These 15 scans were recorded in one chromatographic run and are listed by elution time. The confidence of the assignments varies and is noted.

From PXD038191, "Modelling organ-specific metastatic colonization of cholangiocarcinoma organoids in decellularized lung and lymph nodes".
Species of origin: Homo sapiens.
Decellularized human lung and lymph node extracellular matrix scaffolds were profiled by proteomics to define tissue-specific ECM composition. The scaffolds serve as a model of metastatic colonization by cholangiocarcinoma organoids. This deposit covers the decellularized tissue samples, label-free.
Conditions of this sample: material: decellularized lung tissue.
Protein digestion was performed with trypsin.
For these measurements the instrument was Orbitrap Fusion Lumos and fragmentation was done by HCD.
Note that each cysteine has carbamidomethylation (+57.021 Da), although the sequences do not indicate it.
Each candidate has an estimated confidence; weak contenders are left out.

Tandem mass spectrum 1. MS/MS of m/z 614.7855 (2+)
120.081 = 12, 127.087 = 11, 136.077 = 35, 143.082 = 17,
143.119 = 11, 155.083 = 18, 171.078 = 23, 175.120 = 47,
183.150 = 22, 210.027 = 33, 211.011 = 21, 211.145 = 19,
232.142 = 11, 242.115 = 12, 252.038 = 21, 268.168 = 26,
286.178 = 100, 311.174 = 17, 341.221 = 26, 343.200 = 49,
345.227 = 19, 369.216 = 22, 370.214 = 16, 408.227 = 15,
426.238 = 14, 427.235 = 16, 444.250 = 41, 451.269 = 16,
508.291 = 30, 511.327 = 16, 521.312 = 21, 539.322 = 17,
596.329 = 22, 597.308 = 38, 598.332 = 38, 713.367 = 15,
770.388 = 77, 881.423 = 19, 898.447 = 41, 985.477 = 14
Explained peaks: 175.120 is y1+, 451.269 is y3+, 713.367 is y5+, 770.388 is y6+, 898.447 is y7+, 985.477 is y8+, 881.423 is y7-NH3+, 120.081 is imm. F, 136.077 is imm. Y
Hits: {"AGN[Deamidated]SQGDFYIR": "95%"}
PTMs: deamidation on N3; Explained intensity: 27%; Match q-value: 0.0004; Order taken from the database: A1-N3, D7-F8, Y9-I10

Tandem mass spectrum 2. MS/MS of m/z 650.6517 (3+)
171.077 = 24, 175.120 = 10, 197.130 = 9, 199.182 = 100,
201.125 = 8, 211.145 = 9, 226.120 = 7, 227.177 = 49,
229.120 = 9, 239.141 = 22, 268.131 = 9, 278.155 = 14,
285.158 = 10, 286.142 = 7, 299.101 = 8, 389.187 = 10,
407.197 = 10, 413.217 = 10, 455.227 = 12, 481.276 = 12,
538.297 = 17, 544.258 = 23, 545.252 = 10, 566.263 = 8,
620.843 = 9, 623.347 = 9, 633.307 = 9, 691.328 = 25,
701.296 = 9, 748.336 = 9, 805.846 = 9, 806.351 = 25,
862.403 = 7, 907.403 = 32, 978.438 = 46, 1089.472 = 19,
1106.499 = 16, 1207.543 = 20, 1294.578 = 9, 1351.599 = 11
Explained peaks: 278.155 is y2+, 407.197 is y3+, 544.258 is y4+, 691.328 is y5+, 806.351 is y6+, 907.403 is y7+, 978.438 is y8+, 1106.499 is y9+, 1207.543 is y10+, 1294.578 is y11+, 1351.599 is y12+, 748.336 is y14++, 805.846 is y15++, 227.177 is b2+, 389.187 is y3-H2O+, 1089.472 is y9-NH3+, 199.182 is a2+, 201.125 is ID-CO internal, 229.120 is ID internal, 286.142 is IDG internal
Hits: {"LLIDGSGSTQATDFHEMK": "99%"}
PTMs: none; Explained intensity: 67%; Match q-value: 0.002; Specificity: one end was not made by the enzyme; Order taken from the database: G5-S6, M17-K18

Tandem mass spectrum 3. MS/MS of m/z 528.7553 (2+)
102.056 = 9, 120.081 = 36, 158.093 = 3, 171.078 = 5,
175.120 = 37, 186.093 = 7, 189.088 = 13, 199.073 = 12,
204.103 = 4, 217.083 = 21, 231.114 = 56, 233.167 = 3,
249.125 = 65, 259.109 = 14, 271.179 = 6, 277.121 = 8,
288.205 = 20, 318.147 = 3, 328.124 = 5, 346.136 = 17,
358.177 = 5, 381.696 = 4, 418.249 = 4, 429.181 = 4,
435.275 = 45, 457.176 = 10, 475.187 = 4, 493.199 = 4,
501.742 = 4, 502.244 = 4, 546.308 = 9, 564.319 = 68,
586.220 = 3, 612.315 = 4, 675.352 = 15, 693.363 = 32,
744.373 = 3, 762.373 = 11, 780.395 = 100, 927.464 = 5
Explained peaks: 175.120 is y1+, 288.205 is y2+, 435.275 is y3+, 564.319 is y4+, 693.363 is y5+, 780.395 is y6+, 927.464 is y7+, 277.121 is b2+, 493.199 is b4+, 158.093 is y1-NH3+, 271.179 is y2-NH3+, 418.249 is y3-NH3+, 546.308 is y4-H2O+, 675.352 is y5-H2O+, 381.696 is y6-H2O++, 259.109 is b2-H2O+, 475.187 is b4-H2O+, 102.056 is a1+, 249.125 is a2+, 189.088 is SE-CO internal, 199.073 is SE-H2O internal, 217.083 is SE internal, 120.081 is imm. F
Hits: {"EFSEQ[Deamidated]FIR": "99%"}
PTMs: deamidation on Q5; Explained intensity: 78%; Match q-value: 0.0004; Order taken from the database: none

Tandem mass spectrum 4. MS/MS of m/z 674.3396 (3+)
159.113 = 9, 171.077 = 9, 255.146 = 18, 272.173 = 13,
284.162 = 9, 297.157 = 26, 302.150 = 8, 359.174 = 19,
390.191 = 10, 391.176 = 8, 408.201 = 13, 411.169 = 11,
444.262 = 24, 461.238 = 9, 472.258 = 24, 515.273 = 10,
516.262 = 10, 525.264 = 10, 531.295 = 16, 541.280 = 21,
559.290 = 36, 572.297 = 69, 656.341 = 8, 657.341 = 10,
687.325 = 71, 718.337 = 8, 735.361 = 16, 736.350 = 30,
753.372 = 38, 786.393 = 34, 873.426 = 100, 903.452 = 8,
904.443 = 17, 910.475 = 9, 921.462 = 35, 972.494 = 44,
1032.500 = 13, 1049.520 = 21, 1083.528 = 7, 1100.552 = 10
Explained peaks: 272.173 is y2+, 515.273 is y4+, 572.297 is y5+, 687.325 is y6+, 786.393 is y7+, 873.426 is y8+, 972.494 is y9+, 1100.552 is y10+, 408.201 is b4+, 753.372 is b7+, 921.462 is b9+, 461.238 is b9++, 1049.520 is b10+, 525.264 is b10++, 255.146 is y2-NH3+, 1083.528 is y10-NH3+, 390.191 is b4-H2O+, 391.176 is b4-NH3+, 735.361 is b7-H2O+, 736.350 is b7-NH3+, 903.452 is b9-H2O+, 904.443 is b9-NH3+, 1032.500 is b10-NH3+, 516.262 is b10-H2O++, 297.157 is PAQ internal
Hits: {"QAAHPTFPAQVSVDGGWPR": "99%"}
PTMs: none; Explained intensity: 75%; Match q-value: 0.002; Specificity: one end was not made by the enzyme; Order taken from the database: Q1-H4, P5-F7, P8-A9, G16-W17, P18-R19

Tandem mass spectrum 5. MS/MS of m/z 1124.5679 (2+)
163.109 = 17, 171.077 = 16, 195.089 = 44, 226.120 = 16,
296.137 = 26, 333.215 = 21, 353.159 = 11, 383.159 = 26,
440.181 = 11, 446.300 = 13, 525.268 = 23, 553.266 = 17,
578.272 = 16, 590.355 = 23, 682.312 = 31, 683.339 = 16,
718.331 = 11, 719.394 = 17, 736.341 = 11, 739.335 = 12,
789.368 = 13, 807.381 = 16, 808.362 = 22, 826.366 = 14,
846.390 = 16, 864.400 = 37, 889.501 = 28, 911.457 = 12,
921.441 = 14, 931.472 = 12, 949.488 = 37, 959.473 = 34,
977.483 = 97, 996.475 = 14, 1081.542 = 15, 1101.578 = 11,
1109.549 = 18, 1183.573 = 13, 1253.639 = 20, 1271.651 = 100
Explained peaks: no ion series assigned
Hits: no confident match

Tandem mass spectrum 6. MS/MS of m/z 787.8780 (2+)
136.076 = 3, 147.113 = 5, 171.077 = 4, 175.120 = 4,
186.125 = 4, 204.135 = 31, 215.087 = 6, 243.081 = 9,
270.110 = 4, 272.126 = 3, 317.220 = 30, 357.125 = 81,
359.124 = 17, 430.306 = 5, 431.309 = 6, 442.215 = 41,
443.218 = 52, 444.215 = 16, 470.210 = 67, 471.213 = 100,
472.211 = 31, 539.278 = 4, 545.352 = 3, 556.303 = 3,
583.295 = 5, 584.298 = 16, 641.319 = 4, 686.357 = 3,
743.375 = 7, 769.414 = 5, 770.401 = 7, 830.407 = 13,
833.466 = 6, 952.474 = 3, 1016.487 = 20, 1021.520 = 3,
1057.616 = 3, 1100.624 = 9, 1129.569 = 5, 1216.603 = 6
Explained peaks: 175.120 is y1+, 686.357 is y6+, 743.375 is y7+, 830.407 is y8+, 1016.487 is y9+, 1129.569 is y10+, 1216.603 is y11+, 270.110 is b3-H2O+
Hits: {"N[Deamidated]ATASLWSGPGLEDR": "85%"}
PTMs: deamidation on N1; Explained intensity: 10%; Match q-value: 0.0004; Order taken from the database: N1-A4, P10-D14

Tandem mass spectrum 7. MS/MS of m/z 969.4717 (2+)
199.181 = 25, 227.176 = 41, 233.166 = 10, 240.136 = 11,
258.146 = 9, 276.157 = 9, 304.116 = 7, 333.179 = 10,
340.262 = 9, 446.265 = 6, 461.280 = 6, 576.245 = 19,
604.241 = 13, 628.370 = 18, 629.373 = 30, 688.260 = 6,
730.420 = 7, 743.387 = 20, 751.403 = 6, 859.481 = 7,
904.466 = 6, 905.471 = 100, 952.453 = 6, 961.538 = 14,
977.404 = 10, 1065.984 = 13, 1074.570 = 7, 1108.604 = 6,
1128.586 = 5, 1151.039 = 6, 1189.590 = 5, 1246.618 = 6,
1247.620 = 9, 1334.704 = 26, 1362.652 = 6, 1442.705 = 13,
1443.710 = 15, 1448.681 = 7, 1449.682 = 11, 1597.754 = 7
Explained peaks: 276.157 is y2+, 333.179 is y3+, 446.265 is y4+, 751.403 is y7+, 961.538 is y9+, 1108.604 is y10+, 1334.704 is y12+, 304.116 is b3+, 604.241 is b5+, 977.404 is b8+, 258.146 is y2-H2O+, 576.245 is a5+, 629.373 is PLGTFI internal
Hits: {"SDTYHPEFPLGTFIGEK": "99%"}
PTMs: none; Explained intensity: 30%; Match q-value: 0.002; Specificity: one end was not made by the enzyme; Order taken from the database: S1-T3, Y4-H5, P6-E7, P9-L10, G11-F13, E16-K17

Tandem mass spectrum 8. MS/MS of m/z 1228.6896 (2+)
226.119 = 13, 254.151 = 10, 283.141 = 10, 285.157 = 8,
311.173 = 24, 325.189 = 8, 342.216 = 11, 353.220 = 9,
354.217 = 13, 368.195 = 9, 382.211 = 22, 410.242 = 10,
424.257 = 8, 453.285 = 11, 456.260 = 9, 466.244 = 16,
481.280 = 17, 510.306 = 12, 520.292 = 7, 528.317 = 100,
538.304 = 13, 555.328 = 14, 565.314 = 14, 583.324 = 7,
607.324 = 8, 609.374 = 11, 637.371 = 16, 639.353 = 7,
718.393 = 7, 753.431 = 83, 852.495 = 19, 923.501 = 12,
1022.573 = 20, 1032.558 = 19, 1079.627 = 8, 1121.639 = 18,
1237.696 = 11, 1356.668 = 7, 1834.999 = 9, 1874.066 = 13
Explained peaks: 528.317 is y6+, 753.431 is y8+, 852.495 is y9+, 1079.627 is y12+, 1237.696 is y14+, 1874.066 is y22+, 583.324 is b8+, 639.353 is y7-NH3+, 466.244 is b7-H2O+, 565.314 is b8-H2O+, 555.328 is a8+, 226.119 is PQ internal, 254.151 is GVP internal, 283.141 is QPG internal, 285.157 is GLGG internal, 311.173 is GGVP internal, 325.189 is VPQ internal, 353.220 is VPGV internal, 368.195 is PGVGG internal, 382.211 is PGAGV internal, 424.257 is VVPQ internal, 481.280 is PGVGGL internal
Hits: {"AGAGLGGVPGVGGLGVSAGAVVPQPGAGVK": "60%"}

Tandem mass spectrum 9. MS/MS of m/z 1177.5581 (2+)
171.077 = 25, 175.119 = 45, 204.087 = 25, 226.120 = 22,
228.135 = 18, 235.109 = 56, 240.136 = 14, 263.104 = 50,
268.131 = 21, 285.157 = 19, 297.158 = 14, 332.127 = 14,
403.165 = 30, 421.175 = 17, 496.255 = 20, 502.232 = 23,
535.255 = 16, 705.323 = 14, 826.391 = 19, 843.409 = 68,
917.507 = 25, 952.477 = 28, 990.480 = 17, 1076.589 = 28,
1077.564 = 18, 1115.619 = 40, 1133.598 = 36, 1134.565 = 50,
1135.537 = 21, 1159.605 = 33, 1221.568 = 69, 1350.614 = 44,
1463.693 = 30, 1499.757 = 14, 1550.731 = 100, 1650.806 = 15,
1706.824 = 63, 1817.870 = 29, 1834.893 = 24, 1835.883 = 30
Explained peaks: 175.119 is y1+, 496.255 is y4+, 843.409 is y7+, 990.480 is y8+, 1221.568 is y11+, 1350.614 is y12+, 1463.693 is y13+, 1550.731 is y14+, 1706.824 is y16+, 1834.893 is y17+, 263.104 is b2+, 421.175 is b4+, 705.323 is b7+, 826.391 is y7-NH3+, 1817.870 is y17-NH3+, 403.165 is b4-H2O+, 502.232 is b5-H2O+, 235.109 is a2+, 228.135 is VQ internal, 285.157 is VQG internal, 1835.883 is y17+ M+1
Hits: {"N[Deamidated]FASVQGVSLESGSFPSYSAYR": "98%"}
PTMs: deamidation on N1; Explained intensity: 63%; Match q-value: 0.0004; Order taken from the database: N1-F2, A3-S4, S12-S14, P16-Y18, S19-Y21

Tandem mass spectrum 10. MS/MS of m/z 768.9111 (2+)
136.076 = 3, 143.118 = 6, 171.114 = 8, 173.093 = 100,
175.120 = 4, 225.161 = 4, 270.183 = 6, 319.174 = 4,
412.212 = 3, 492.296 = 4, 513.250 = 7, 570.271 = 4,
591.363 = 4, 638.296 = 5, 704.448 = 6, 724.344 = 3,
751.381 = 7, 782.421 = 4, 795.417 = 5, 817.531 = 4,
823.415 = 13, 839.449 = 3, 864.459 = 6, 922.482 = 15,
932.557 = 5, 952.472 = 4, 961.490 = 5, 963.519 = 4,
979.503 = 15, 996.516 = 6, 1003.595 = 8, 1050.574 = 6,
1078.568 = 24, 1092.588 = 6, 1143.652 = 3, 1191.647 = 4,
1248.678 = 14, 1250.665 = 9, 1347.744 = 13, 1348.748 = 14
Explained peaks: 175.120 is y1+, 492.296 is y4+, 591.363 is y5+, 704.448 is y6+, 817.531 is y7+, 932.557 is y8+, 1003.595 is y9+, 1143.652 is y11-CH4SO+
Hits: {"IN[Deamidated]TGM[Oxidation]ADILVVFAR": "90%"}
PTMs: deamidation on N2 and oxidation on M5; Explained intensity: 10%; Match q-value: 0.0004; Order taken from the database: I1-M5, V11-A13

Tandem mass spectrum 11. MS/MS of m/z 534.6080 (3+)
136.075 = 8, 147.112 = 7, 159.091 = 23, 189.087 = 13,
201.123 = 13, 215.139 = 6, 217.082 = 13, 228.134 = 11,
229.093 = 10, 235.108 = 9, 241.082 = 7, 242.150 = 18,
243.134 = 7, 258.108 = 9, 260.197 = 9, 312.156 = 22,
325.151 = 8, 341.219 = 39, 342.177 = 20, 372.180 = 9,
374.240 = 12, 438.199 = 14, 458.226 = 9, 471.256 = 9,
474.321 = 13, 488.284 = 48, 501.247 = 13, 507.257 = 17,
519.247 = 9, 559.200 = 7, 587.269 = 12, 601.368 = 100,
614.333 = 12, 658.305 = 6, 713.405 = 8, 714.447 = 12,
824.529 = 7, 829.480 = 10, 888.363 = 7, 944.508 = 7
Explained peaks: 147.112 is y1+, 260.197 is y2+, 374.240 is y3+, 488.284 is y4+, 601.368 is y5+, 714.447 is y6+, 829.480 is y7+, 944.508 is y8+, 217.082 is b2+, 458.226 is b4+, 587.269 is b5+, 658.305 is b6+, 888.363 is b8+, 471.256 is y4-NH3+, 312.156 is b3-H2O+, 189.087 is a2+, 215.139 is TL internal, 228.134 is LN internal, 229.093 is NN internal, 242.150 is LQ internal, 258.108 is QE internal, 341.219 is ILN internal, 342.177 is LNN internal
Hits: {"DTLQEAN[Deamidated]DILNNLK": "99%"}
PTMs: deamidation on N7; Explained intensity: 69%; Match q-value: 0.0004; Order taken from the database: D1-T2, L3-Q4

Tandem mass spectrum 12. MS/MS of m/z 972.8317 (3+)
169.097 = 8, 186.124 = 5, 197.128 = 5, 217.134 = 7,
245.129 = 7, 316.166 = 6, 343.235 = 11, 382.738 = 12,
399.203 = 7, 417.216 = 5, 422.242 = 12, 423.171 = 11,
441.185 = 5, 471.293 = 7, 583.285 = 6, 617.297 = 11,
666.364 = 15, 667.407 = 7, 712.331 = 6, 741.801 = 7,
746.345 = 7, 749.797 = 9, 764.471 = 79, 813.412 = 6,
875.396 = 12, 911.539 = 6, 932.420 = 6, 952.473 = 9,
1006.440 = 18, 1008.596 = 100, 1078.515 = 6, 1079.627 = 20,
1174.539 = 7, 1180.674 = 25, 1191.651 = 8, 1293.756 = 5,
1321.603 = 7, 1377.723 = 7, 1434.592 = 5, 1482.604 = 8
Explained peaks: 343.235 is y3+, 471.293 is y5+, 667.407 is y7+, 764.471 is y8+, 382.738 is y8++, 911.539 is y9+, 1008.596 is y10+, 1079.627 is y11+, 1180.674 is y12+, 1293.756 is y13+, 186.124 is b2+, 583.285 is b7+, 746.345 is b8+, 875.396 is b9+, 1006.440 is b10+, 1174.539 is b12+, 1321.603 is b13+, 169.097 is b2-NH3+, 197.128 is PV internal, 217.134 is PF-CO internal, 245.129 is PF internal, 316.166 is PAF internal, 417.216 is PAFT internal, 422.242 is PPVGA internal, 617.297 is PAFTAE internal
Hits: {"GKN[Deamidated]GGPAYEMPAFTAELTAPFPPVGAPVK picked at isotope +1": "90%"}
PTMs: deamidation on N3; Explained intensity: 78%; Order taken from the database: G1-K2, N3-A7, P11-A12, T14-E16, P23-V24, G25-A26, P27-K29

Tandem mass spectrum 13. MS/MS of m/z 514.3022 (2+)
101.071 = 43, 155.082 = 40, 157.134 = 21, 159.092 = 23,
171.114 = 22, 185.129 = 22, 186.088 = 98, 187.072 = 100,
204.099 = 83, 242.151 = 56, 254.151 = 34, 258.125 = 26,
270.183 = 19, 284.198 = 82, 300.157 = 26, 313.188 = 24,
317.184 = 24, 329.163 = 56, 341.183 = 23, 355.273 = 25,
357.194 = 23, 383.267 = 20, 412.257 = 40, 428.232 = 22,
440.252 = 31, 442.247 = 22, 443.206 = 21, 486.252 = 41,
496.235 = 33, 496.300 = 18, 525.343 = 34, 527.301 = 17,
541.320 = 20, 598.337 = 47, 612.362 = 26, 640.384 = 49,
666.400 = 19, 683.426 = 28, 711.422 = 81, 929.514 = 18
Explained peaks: 204.099 is y2+, 317.184 is y3+, 171.114 is b2+, 284.198 is b3+, 383.267 is b4+, 640.384 is b6+, 711.422 is b7+, 186.088 is y2-H2O+, 187.072 is y2-NH3+, 300.157 is y3-NH3+, 355.273 is a4+, 683.426 is a7+, 270.183 is GLV internal, 313.188 is ALQ internal, 329.163 is WAA internal, 357.194 is VWA internal, 428.232 is VWAA internal, 442.247 is WAAL internal, 101.071 is imm. Q, 159.092 is imm. W
Hits: {"LGLVWAALQG": "99%"}
PTMs: none; Explained intensity: 60%; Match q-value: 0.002; Specificity: one end was not made by the enzyme; Order taken from the database: L1-G2, W5-A6, Q9-G10

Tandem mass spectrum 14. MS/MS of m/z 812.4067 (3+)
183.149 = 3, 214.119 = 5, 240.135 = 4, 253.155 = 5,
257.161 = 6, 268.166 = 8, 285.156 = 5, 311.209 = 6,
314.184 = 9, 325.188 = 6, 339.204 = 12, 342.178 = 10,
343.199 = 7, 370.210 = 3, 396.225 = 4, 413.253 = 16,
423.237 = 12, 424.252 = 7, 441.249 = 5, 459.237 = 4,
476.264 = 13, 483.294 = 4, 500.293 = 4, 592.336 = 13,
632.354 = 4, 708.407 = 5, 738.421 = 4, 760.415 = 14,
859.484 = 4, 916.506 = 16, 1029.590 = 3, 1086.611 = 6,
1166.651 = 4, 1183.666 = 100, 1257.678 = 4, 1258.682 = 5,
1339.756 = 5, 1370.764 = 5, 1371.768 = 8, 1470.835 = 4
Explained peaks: no ion series assigned
Hits: unidentified

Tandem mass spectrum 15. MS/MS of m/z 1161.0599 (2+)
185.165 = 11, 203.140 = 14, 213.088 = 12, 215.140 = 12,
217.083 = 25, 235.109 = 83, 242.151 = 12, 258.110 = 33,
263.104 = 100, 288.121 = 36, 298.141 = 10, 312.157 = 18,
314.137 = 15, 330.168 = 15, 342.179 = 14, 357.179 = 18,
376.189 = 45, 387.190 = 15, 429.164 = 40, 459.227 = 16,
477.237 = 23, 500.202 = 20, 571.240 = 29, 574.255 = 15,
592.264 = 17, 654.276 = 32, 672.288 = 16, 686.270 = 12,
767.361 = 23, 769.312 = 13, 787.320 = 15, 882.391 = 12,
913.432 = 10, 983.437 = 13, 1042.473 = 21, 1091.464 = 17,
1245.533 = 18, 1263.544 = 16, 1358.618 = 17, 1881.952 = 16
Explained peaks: 203.140 is y2+, 263.104 is b2+, 376.189 is b3+, 477.237 is b4+, 592.264 is b5+, 1091.464 is b10+, 1263.544 is b12+, 459.227 is b4-H2O+, 574.255 is b5-H2O+, 1245.533 is b12-H2O+, 1358.618 is b13-H2O+, 235.109 is a2+, 213.088 is DP internal, 215.140 is LT internal, 217.083 is TD internal, 242.151 is IQ internal, 258.110 is QE internal, 288.121 is TDA internal, 312.157 is LTD-H2O internal, 314.137 is TDP internal, 330.168 is LTD internal, 357.179 is QEV internal, 387.190 is VSEA internal, 429.164 is TDPD internal, 500.202 is PDTDA internal, 571.240 is PDTDAA internal
Hits: {"DFLTDPDTDAATIQEVSEAVLA": "90%"}
PTMs: none; Explained intensity: 76%; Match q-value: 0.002; Specificity: one end was not made by the enzyme; Order taken from the database: D1-F2, P6-A10, A11-T12, I13-V20, L21-A22